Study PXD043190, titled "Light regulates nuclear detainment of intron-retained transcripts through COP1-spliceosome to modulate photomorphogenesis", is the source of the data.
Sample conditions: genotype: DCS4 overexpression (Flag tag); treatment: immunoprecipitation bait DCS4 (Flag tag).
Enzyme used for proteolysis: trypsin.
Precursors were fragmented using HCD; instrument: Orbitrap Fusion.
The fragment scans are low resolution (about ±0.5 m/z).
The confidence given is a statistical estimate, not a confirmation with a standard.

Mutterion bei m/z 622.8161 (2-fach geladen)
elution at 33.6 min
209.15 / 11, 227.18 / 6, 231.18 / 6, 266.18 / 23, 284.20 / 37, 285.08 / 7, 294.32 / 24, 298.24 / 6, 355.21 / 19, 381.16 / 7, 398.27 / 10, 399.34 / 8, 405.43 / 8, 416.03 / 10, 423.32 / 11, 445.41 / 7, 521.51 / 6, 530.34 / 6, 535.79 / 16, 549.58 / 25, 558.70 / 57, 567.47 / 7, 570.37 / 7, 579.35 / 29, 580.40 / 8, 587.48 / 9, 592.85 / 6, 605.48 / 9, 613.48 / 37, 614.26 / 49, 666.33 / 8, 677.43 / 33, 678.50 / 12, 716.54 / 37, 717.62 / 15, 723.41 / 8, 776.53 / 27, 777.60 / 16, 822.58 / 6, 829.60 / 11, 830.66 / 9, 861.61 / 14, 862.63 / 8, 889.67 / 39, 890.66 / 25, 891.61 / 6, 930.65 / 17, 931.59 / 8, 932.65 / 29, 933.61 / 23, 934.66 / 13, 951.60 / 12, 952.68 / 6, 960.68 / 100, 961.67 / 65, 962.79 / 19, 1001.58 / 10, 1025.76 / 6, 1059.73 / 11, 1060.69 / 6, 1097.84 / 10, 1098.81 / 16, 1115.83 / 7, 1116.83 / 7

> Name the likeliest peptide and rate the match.
  ANETIHGVEFK	firm

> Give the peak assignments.
294.32 → y2
298.24 → b3-NH3
398.27 → b4-H2O
405.43 → y3-H2O
423.32 → y3
521.51 → y9-H2O^2+
530.34 → y9^2+
579.35 → y5
580.40 → y5 iso1
587.48 → y10^2+
614.26 → prec-H2O^2+
666.33 → b6
716.54 → y6
717.62 → y6 iso1
723.41 → b7
822.58 → b8
829.60 → y7
930.65 → y8
931.59 → y8 iso1
951.60 → b9
952.68 → b9 iso1
1059.73 → y9
1060.69 → y9 iso1